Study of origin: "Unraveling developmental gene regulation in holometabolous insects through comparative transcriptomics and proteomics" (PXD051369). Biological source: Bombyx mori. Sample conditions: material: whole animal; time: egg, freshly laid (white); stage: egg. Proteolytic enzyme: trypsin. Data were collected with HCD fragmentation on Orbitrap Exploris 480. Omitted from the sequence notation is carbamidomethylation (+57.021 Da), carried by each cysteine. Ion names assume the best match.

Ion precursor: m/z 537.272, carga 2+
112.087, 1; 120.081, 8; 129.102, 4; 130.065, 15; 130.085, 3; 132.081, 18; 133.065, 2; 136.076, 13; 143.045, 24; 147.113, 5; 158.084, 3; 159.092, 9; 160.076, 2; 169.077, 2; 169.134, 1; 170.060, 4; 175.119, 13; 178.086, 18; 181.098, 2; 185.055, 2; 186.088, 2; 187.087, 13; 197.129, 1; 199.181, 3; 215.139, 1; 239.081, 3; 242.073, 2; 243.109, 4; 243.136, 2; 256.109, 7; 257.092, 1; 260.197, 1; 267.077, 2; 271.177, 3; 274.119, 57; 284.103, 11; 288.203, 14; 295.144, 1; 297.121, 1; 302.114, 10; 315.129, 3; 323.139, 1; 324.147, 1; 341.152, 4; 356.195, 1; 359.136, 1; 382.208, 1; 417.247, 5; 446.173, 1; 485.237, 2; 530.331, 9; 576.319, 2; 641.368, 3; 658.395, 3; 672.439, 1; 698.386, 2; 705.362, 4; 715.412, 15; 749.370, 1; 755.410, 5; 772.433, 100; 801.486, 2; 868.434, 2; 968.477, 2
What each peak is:
m/z 175.119: y1
m/z 288.203: y2
m/z 417.247: y3
m/z 530.331: y4
m/z 658.395: y5
m/z 715.412: y6
m/z 772.433: y7
m/z 302.114: b2
m/z 359.136: b3
m/z 271.177: y2-NH3
m/z 641.368: y5-NH3
m/z 698.386: y6-NH3
m/z 755.410: y7-NH3
m/z 284.103: b2-H2O
m/z 274.119: a2
m/z 186.088: internal GQ
m/z 215.139: internal LE-CO
m/z 243.109: internal GGQ
m/z 243.136: internal LE
m/z 356.195: internal GGQL
m/z 112.087: immonium R-NH3
m/z 159.092: immonium W
Top hit: DWGGQLELR (prob. 99%)
PTMs: none
Molecular formula: C47H72N14O15
Calculated mass: 1072.5302 Da
Matched intensity: 59%
Cleavages seen: 7 of 8
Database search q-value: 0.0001
Organism: Bombyx mori
Measured neutral mass: 1072.529 Da